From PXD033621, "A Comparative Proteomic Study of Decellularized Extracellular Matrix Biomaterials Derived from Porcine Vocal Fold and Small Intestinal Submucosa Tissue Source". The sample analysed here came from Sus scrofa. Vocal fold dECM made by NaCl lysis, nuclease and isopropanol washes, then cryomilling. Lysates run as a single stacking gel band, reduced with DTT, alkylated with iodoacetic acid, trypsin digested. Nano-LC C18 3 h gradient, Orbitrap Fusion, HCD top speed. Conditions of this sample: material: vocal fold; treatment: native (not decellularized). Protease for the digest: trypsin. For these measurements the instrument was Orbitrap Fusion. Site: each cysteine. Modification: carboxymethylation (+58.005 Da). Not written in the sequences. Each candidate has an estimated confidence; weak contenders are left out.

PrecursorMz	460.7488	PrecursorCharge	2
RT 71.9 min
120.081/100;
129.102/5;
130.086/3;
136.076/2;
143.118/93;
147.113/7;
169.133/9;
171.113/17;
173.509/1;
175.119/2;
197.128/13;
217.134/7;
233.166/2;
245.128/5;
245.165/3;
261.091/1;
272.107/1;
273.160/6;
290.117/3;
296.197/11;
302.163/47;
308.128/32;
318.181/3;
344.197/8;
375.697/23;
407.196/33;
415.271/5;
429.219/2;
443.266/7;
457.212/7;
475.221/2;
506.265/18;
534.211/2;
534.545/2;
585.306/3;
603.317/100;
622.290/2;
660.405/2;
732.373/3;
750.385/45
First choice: GIFPVVCK, high
Modifications: only the fixed ones
Formula: C43H69N9O11S
Intensity explained: 94%
Measured neutral mass: 919.483 Da
Assigned peaks: 120.081 is immonium F; 129.102 is y(1)-H2O; 130.086 is y(1)-NH3; 143.118 is a(2); 147.113 is y(1); 169.133 is internal-PV-CO; 171.113 is b(2); 197.128 is internal-PV; 217.134 is internal-FP-CO; 245.128 is internal-FP; 261.091 is internal-VC; 290.117 is y(2)-H2O; 296.197 is internal-PVV; 302.163 is y(5)^2; 308.128 is y(2); 318.181 is b(3); 344.197 is internal-FPV; 375.697 is y(6)^2; 407.196 is y(3); 443.266 is internal-FPVV; 457.212 is internal-PVVC; 506.265 is y(4); 603.317 is y(5); 750.385 is y(6)